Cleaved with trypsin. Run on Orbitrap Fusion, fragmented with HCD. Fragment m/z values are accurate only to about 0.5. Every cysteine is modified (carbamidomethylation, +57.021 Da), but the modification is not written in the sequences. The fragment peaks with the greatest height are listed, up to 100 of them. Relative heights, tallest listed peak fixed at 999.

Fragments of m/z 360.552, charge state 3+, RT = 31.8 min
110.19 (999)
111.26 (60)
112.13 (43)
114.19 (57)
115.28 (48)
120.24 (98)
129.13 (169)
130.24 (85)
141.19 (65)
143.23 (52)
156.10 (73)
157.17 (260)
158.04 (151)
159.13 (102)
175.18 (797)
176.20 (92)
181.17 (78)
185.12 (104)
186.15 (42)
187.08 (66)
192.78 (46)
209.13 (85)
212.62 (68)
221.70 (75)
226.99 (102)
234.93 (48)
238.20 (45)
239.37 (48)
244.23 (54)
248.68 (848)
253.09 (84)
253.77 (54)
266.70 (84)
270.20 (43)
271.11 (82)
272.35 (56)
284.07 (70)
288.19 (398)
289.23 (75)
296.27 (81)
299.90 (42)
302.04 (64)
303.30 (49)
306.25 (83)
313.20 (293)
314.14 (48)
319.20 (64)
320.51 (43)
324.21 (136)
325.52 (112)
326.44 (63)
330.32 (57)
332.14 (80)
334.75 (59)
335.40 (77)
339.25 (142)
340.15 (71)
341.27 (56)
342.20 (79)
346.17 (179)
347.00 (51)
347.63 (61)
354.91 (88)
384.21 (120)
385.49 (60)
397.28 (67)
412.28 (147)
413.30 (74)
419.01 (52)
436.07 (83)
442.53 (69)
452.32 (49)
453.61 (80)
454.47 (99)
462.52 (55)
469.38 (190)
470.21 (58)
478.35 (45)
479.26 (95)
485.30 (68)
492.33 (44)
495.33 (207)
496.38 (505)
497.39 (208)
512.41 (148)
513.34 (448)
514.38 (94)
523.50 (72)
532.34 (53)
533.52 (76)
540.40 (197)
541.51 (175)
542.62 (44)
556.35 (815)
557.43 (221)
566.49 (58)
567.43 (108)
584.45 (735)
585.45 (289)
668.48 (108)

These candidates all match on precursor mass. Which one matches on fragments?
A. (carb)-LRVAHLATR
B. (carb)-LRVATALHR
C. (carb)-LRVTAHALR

C
Compare the matched b and y ions: 10 for A, 13 for B and 16 for C.

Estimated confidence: highly likely, 85%
Ion assignments: [(110.19, "Imm-H"), (129.13, "a1"), (175.18, "y1"), (248.68, "y4^2+"), (288.19, "y2"), (313.20, "b2"), (334.75, "y6^2+"), (354.91, "p-H2O^3+"), (412.28, "b3"), (495.33, "b4-H2O"), (496.38, "y4"), (497.39, "y4 iso1"), (513.34, "b4"), (514.38, "b4 iso1"), (567.43, "y5"), (584.45, "b5"), (585.45, "b5 iso1"), (668.48, "y6")]